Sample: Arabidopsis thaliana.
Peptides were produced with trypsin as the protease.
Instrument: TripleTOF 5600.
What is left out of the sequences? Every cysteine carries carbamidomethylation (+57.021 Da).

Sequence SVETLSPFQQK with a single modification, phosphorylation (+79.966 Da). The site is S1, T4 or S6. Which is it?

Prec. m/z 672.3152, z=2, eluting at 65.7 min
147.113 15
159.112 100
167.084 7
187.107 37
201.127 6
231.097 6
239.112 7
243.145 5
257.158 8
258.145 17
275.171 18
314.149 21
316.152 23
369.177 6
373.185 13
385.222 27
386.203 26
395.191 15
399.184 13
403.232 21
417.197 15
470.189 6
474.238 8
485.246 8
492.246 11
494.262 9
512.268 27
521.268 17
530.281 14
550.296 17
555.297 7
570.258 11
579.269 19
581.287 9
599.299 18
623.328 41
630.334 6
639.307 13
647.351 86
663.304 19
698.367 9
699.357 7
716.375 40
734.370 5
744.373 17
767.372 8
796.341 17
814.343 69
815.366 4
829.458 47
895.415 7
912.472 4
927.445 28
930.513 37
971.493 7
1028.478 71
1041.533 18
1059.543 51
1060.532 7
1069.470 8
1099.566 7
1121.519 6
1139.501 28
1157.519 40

The site is S6, and the peptide is written SVETLS[Phospho]PFQQK. The ions b4+ at 417.197, y6+ at 814.343 and y7+ at 927.445 fit S6 and not T4. The fragment evidence, y6+ at 814.343, y8+ at 1028.478 and y9+ at 1157.519, agrees with S6 but not with S1.

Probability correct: 99%
Peak identities: 147.11 (y1+); 159.11 (a2+); 187.11 (b2+); 231.10 (ET internal); 257.16 (y2-H2O+); 258.15 (y2-NH3+); 275.17 (y2+); 316.15 (b3+); 373.19 (PFQ internal); 385.22 (y3-H2O+); 386.20 (y3-NH3+); 399.18 (b4-H2O+); 403.23 (y3+); 417.20 (b4+); 512.27 (b5-H2O+); 530.28 (b5+); 550.30 (y4+); 570.26 (y9-H2O++); 579.27 (y9++); 599.30 (b6-H3PO4+); 623.33 (precursor-H3PO4++); 630.33 (y5-NH3+); 647.35 (y5+); 663.30 (precursor-H2O++); 716.38 (y6-H3PO4+); 796.34 (y6-H2O+); 814.34 (y6+); 829.46 (y7-H3PO4+); 927.45 (y7+); 930.51 (y8-H3PO4+); 971.49 (b9-H3PO4+); 1028.48 (y8+); 1059.54 (y9-H3PO4+); 1069.47 (b9+); 1139.50 (y9-H2O+); 1157.52 (y9+)